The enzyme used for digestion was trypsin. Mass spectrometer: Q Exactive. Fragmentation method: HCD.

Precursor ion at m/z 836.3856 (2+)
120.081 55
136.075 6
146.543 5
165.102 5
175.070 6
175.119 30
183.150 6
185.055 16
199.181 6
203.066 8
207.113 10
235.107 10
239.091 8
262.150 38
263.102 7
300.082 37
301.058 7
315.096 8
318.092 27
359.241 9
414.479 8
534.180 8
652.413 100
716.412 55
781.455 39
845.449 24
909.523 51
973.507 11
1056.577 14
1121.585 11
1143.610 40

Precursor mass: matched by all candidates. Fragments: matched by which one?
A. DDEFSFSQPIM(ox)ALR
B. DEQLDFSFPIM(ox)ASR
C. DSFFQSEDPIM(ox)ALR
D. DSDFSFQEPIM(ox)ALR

Selected: D, DSDFSFQEPIM(ox)ALR.

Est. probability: 0.99
Marked peaks: 120.081: imm(F); 175.070: a2; 175.119: y1; 185.055: b2-H2O; 203.066: b2; 207.113: internal FS-CO; 235.107: internal FS; 263.102: internal DF; 300.082: b3-H2O; 318.092: b3; 359.241: y3; 534.180: b5-H2O; 652.413: y6-CH4SO; 716.412: y6; 781.455: y7-CH4SO; 845.449: y7; 973.507: y8; 1056.577: y9-CH4SO; 1143.610: y10-CH4SO